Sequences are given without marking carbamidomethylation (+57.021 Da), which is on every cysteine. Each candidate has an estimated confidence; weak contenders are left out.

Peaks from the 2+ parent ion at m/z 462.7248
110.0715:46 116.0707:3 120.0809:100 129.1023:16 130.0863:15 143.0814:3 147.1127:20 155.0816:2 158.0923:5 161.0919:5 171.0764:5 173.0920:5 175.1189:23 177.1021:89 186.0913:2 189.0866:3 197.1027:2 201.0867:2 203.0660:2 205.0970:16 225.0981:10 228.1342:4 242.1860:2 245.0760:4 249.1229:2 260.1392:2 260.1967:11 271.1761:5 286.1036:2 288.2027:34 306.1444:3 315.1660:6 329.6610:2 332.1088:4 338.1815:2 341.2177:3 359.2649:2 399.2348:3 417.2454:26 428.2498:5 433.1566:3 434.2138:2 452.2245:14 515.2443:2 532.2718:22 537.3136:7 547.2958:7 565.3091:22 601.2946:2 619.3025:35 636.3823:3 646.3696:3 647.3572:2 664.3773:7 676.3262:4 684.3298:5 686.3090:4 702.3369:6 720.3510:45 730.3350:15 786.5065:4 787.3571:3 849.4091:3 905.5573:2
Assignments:
immonium F	120.0809
y1-NH3	158.0923
int. TS-CO	161.0919
int. TS-H2O	171.0764
y1	175.1189
a2	177.1021
int. TS	189.0866
int. SD	203.0660
b2	205.0970
int. DE	245.0760
int. FT	249.1229
y2-NH3	271.1761
y2	288.2027
b3	306.1444
int. SDE	332.1088
y3-H2O	399.2348
y3	417.2454
int. TSDE	433.1566
y7++	434.2138
y4-NH3	515.2443
y4	532.2718
y5-H2O	601.2946
y5	619.3025
y6-H2O	702.3369
y6	720.3510
y7-H2O	849.4091
Best candidate: GFTSDELR - very high, 99%
Modifications: none
Chemical formula: C39H61N11O15
Calculated monoisotopic mass: 923.4349 Da
Error: +0.2 ppm
Intensity explained: 63%
Bonds covered: 7 of 7
Stretches of unproven order: none

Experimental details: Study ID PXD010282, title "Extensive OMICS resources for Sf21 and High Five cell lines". Species in the dataset: Spodoptera frugiperda and Trichoplusia ni. The sample: strain: Sf21; material: cells; extract: tryptic peptides, high pH reversed-phase prefractionated; method: MaxQuant Andromeda peak list, HCD FTMS. For digestion, trypsin was used. These are deconvoluted peaks, so an ion of higher charge, the precursor included, can appear at its 1+ m/z.